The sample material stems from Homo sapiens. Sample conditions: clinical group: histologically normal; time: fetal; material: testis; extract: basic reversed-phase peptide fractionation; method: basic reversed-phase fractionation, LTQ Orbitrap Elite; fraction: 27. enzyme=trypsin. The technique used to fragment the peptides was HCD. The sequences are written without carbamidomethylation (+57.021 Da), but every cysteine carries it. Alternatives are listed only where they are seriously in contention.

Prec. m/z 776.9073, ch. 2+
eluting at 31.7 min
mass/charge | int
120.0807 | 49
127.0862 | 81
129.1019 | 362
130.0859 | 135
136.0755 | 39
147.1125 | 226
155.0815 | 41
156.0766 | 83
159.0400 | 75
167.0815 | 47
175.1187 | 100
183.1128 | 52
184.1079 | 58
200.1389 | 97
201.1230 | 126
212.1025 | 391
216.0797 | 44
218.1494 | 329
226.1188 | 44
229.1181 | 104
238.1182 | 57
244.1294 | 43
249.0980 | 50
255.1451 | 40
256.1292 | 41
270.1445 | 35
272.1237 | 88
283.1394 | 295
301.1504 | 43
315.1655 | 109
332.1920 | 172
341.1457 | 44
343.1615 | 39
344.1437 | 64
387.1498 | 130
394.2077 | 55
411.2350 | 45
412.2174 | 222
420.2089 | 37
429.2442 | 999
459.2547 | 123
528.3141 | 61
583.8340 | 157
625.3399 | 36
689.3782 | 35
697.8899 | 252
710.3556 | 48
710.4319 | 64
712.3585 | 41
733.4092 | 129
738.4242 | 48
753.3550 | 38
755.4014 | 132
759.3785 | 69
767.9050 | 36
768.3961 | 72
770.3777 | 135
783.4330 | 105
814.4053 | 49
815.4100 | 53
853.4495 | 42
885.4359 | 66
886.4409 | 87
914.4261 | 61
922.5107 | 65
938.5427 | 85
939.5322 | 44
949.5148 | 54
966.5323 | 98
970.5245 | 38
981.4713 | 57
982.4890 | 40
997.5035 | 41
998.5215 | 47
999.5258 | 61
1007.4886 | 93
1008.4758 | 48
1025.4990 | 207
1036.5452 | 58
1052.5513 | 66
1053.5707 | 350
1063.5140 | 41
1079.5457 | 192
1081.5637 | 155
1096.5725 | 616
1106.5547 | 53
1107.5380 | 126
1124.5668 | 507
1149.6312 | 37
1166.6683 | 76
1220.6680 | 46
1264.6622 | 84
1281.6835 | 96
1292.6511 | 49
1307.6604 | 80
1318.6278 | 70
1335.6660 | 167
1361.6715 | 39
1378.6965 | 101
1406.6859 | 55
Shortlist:
1. [Carbamyl]-DLDINRPGTVPNAK: 0.99
Error: -0.3 ppm; Matched intensity: 72%; Bonds covered: 11 of 13; Taxon: Homo sapiens
Peak annotations: 147.1125 -> y1, 218.1494 -> y2, 332.1920 -> y3, 429.2442 -> y4, 528.3141 -> y5, 783.4330 -> y8, 939.5322 -> y9, 1053.5707 -> y10, 1166.6683 -> y11, 583.8340 -> y11++, 1281.6835 -> y12, 697.8899 -> y13++, 159.0400 -> b1, 272.1237 -> b2, 387.1498 -> b3, 770.3777 -> b6, 1025.4990 -> b9, 1124.5668 -> b10, 1335.6660 -> b12, 129.1019 -> y1-H2O, 130.0859 -> y1-NH3, 200.1389 -> y2-H2O, 201.1230 -> y2-NH3, 315.1655 -> y3-NH3, 411.2350 -> y4-H2O, 412.2174 -> y4-NH3, 922.5107 -> y9-NH3, 1036.5452 -> y10-NH3, 1149.6312 -> y11-NH3, 1264.6622 -> y12-NH3, 689.3782 -> y13-NH3++, 753.3550 -> b6-NH3, 1007.4886 -> b9-H2O, 1008.4758 -> b9-NH3, 1106.5547 -> b10-H2O, 1107.5380 -> b10-NH3, 1318.6278 -> b12-NH3, 244.1294 -> a2, 997.5035 -> a9, 1096.5725 -> a10, 1307.6604 -> a12, 767.9050 -> precursor-H2O++, 768.3961 -> precursor-NH3++, 127.0862 -> internal PG-CO, 155.0815 -> internal PG, 184.1079 -> internal PN-CO, 212.1025 -> internal PN, 229.1181 -> internal LD, 238.1182 -> internal PGT-H2O, 256.1292 -> internal PGT, 283.1394 -> internal PNA, 343.1615 -> internal DIN